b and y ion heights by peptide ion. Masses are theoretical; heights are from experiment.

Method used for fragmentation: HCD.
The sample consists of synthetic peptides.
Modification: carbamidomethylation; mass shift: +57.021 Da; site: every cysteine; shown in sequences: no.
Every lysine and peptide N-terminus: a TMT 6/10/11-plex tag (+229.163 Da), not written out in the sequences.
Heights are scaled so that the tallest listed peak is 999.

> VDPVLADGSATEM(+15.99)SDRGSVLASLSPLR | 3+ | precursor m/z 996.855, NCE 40
- 175.119 (240) y1
- 288.203 (10) y2
- 329.239 (210) b1
- 385.256 (90) y3
- 444.266 (999) b2
- 472.288 (60) y4
- 541.318 (70) b3
- 585.372 (30) y5
- 628.378 (300) y12^2
- 640.387 (220) b4
- 672.404 (70) y6
- 685.891 (80) y13^2
- 729.407 (60) y14^2
- 743.441 (90) y7
- 753.471 (150) b5
- 802.925 (10) y15^2
- 824.508 (70) b6
- 856.525 (90) y8
- 939.535 (160) b7
- 955.594 (60) y9
- 996.556 (70) b8
- 1025.515 (30) y20^2
- 1042.625 (50) y10
- 1067.020 (10) b19^2
- 1083.588 (40) b9
- 1099.647 (180) y11
- 1154.625 (40) b10
- 1273.150 (20) y25^2
- 1384.716 (60) b12

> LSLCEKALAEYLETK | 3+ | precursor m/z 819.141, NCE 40
- 343.254 (699) b1
- 376.276 (749) y1
- 430.286 (619) b2
- 477.323 (999) y2
- 543.370 (290) b3
- 595.354 (589) b6^2
- 606.366 (639) y3
- 630.873 (699) b7^2
- 687.415 (569) b8^2
- 703.401 (230) b4
- 719.450 (470) y4
- 722.934 (460) b9^2
- 787.455 (779) b10^2
- 812.490 (110) y10^2
- 832.444 (350) b5
- 868.987 (310) b11^2
- 877.011 (40) y11^2
- 882.513 (450) y5
- 925.529 (130) b12^2
- 957.026 (70) y12^2
- 990.050 (130) b13^2
- 1011.556 (310) y6
- 1013.568 (100) y13^2
- 1040.574 (30) b14^2
- 1057.084 (130) y14^2
- 1082.593 (400) y7
- 1189.702 (130) b6
- 1195.677 (200) y8
- 1260.739 (100) b7
- 1266.714 (180) y9
- 1373.823 (70) b8
- 1444.860 (50) b9
- 1573.902 (60) b10
- 1736.966 (20) b11

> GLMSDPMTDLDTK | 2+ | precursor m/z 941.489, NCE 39
- 287.192 (280) b1
- 376.276 (250) y1
- 400.276 (380) b2
- 477.323 (759) y2
- 531.316 (230) b3
- 592.350 (130) y3
- 618.348 (140) b4
- 705.434 (230) y4
- 733.375 (999) b5
- 820.461 (40) y5
- 830.428 (20) b6
- 921.509 (60) y6
- 961.468 (40) b7
- 1052.550 (20) y7
- 1062.516 (20) b8
- 1149.602 (280) y8
- 1177.543 (100) b9
- 1264.629 (20) y9
- 1290.627 (20) b10
- 1351.661 (20) y10
- 1405.654 (40) b11

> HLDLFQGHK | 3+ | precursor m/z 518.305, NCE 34
- 257.171 (579) y2^2
- 285.682 (330) y3^2
- 298.174 (589) b3^2
- 349.711 (110) y4^2
- 354.716 (370) b4^2
- 367.229 (210) b1
- 376.276 (889) y1
- 423.245 (140) y5^2
- 428.250 (70) b5^2
- 479.787 (160) y6^2
- 492.279 (90) b6^2
- 513.335 (450) y2
- 570.356 (829) y3
- 593.843 (50) y8^2
- 595.340 (999) b3
- 698.415 (430) y4
- 708.424 (629) b4
- 845.483 (50) y5
- 855.493 (330) b5
- 983.551 (110) b6
- 1040.573 (130) b7

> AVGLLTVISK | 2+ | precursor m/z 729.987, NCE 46
- 301.207 (999) b1
- 376.276 (300) y1
- 400.276 (430) b2
- 457.297 (869) b3
- 463.308 (450) y2
- 570.381 (679) b4
- 576.392 (240) y3
- 675.460 (120) y4
- 683.465 (350) b5
- 776.508 (160) y5
- 784.513 (310) b6
- 883.581 (50) b7
- 889.592 (60) y6
- 1059.698 (40) y8

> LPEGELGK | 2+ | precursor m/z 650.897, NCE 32
- 343.254 (759) b1
- 376.276 (40) y1
- 433.297 (110) y2
- 440.307 (10) b2
- 479.774 (130) y7^2
- 546.381 (110) y3
- 569.350 (70) b3
- 626.371 (10) b4
- 675.424 (20) y4
- 732.445 (150) y5
- 755.414 (60) b5
- 861.488 (40) y6
- 868.498 (30) b6
- 925.519 (20) b7
- 958.541 (999) y7